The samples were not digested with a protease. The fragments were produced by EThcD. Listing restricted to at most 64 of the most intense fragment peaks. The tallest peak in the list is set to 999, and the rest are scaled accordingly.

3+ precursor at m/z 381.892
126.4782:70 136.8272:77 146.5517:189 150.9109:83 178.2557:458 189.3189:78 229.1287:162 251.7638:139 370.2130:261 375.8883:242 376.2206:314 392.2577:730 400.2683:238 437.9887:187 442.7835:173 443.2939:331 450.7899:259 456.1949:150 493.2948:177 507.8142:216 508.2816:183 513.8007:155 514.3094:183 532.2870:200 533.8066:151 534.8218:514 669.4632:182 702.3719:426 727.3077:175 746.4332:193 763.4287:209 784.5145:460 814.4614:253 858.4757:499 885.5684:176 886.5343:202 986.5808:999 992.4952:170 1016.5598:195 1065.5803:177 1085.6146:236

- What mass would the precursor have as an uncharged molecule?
  In daltons, 1142.654, from (m/z − 1.00728) × 3.

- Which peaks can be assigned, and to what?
  375.8883: precursor-H2O(3+) | 376.2206: precursor-NH3(3+) | 392.2577: z6(2+) | 400.2683: y6(2+) | 442.7835: z7(2+) | 443.2939: z3 | 450.7899: y7(2+) | 507.8142: y8(2+) | 669.4632: z5 | 702.3719: c6 | 784.5145: z6+H | 858.4757: c7 | 885.5684: z7+H | 986.5808: c8

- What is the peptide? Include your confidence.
  ENTNIIRKR
Estimated confidence: very strong, 99%

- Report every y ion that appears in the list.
  y6, y7 and y8.